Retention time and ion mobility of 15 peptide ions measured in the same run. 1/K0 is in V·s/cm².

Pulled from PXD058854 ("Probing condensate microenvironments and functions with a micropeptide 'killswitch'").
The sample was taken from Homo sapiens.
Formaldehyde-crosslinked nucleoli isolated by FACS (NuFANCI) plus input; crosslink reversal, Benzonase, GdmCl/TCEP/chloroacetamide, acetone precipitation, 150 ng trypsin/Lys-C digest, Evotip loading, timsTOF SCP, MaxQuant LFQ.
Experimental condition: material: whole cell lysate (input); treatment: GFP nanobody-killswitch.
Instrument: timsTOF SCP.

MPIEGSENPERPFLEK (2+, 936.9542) RT 31.2 min; 1/K0 = 1.163
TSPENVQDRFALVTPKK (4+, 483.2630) RT 28.5 min; 1/K0 = 0.772
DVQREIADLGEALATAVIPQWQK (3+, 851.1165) RT 63.4 min; 1/K0 = 1.093
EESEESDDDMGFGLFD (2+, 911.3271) RT 51.6 min; 1/K0 = 1.076
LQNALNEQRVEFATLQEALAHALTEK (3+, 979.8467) RT 57.8 min; 1/K0 = 1.193
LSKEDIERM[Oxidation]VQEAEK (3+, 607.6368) RT 39.4 min; 1/K0 = 0.854
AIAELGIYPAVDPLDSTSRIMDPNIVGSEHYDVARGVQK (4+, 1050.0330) RT 51.3 min; 1/K0 = 1.207
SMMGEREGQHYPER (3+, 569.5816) RT 13.6 min; 1/K0 = 0.827
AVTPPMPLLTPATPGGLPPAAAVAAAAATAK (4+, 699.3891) RT 60.2 min; 1/K0 = 0.953
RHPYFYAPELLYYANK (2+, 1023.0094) RT 42.0 min; 1/K0 = 1.193
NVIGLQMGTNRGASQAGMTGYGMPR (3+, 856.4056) RT 36.9 min; 1/K0 = 1.124
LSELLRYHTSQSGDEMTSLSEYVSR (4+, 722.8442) RT 39.7 min; 1/K0 = 0.960
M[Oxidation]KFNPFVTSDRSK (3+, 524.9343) RT 22.6 min; 1/K0 = 0.838
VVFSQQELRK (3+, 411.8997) RT 20.6 min; 1/K0 = 0.702
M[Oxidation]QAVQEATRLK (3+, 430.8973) RT 19.1 min; 1/K0 = 0.762